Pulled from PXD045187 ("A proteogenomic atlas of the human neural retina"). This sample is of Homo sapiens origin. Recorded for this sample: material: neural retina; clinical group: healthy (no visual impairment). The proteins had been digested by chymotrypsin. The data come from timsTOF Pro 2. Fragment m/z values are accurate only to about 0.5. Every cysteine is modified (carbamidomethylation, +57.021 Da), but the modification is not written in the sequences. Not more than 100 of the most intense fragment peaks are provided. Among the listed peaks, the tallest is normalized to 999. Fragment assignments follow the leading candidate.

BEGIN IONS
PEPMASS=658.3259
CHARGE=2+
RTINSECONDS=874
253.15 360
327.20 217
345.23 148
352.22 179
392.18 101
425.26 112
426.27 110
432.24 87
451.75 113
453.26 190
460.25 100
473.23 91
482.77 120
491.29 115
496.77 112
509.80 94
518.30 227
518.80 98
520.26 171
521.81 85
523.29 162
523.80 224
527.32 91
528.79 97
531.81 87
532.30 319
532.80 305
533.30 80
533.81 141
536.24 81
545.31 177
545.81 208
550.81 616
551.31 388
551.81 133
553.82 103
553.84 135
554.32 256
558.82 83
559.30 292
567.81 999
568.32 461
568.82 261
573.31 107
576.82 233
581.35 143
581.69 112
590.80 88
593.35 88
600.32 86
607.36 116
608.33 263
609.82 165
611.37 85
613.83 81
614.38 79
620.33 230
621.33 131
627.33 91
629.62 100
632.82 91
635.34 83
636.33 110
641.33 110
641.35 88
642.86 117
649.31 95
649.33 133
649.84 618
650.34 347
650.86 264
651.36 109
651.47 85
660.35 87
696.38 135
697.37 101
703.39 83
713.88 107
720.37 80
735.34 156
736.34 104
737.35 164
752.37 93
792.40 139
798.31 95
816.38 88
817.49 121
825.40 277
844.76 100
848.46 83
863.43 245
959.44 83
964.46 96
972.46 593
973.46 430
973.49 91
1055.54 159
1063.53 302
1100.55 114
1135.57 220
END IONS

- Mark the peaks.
  253.15,y2
352.22,y3
453.26,y4
581.35,y5
696.38,y6
825.40,y7
972.46,y8
1100.55,y9
550.81,y9^2+
491.29,b4
620.33,b5
735.34,b6
863.43,b7
964.46,b8
1063.53,b9
532.30,b9^2+
567.81,b10^2+
327.20,b3-17
473.23,b4-18
649.33,parent-18^2+
973.46,y8 13C

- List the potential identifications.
  - TNKFEDKTVAY	99%

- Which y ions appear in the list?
  y2, y3, y4, y5, y6, y7, y8 and y9.

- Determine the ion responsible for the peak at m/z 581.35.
  m/z 581.35, ion y5, the last 5 residues (KTVAY), charge 1+.

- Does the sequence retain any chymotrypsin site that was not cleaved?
  Yes: after F4 (1 in all).

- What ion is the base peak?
  The peak at m/z 567.81 belongs to b10^2+, i.e. the first 10 residues (TNKFEDKTVA), charge 2+.